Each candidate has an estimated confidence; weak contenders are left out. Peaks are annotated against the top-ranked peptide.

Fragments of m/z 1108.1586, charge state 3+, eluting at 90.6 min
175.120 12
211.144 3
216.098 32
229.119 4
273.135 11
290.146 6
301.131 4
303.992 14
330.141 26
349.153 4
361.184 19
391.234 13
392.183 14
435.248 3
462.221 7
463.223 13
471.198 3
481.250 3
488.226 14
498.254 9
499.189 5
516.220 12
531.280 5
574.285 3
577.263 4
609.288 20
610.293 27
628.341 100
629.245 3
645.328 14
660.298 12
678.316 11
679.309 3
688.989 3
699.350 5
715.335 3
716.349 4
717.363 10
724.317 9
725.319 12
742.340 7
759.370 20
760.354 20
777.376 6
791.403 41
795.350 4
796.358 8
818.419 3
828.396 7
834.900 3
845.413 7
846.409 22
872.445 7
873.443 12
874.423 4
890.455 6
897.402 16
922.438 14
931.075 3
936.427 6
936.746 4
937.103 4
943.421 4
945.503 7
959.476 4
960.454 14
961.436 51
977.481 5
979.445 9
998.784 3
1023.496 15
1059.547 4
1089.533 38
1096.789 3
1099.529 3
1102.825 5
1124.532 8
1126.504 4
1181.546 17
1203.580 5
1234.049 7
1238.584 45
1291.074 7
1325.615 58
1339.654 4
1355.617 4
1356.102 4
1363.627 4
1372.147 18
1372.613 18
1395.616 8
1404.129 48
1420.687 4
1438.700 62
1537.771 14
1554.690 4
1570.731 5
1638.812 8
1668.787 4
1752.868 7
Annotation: b2 (216.098); b3 (330.141); y3 (391.234); a4 (488.226); b4-NH3 (499.189); b4 (516.220); y6-H2O (717.363); b6-H2O (724.317); y13-H2O++ (777.376); y14++ (834.900); y8 (945.503); y9 (1059.547); y18++ (1126.504); y20++ (1234.049); y21++ (1291.074); y22++ (1355.617); y23-NH3++ (1395.616); y23++ (1404.129); y14 (1668.787)
Suggested sequence: SQNWPENTNFC(cam)FEPEHM(ox)VNPIQTDPFK (confidence 85%); else SQNWPENTNFC(cam)FEP(ox)EHMVNPIQTDPFK (confidence 5%)
The fragments leave the site open.
Modified residues: carbamidomethylation on C11 and oxidation on M17
Monoisotopic mass: 3321.4495 Da
Precursor error: +1.3 ppm
Explained intensity: 18%
Bond coverage: 11 of 26
Source protein: Microtubule-associated protein 4 (MAP4, P36225)
Protein positions: 116-142
Protein's organism: Bos taurus
Termini: one end was not made by the enzyme
Residues the ladder does not order: S1-Q2, T8-N9, F10-E13, P14-V18, P20-D24, P25-K27

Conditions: Biological source: Bos taurus. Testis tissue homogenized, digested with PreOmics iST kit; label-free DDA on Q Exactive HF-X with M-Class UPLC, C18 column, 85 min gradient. Sample details: material: testes parenchyma. Protease used: trypsin. Fragmentation by HCD.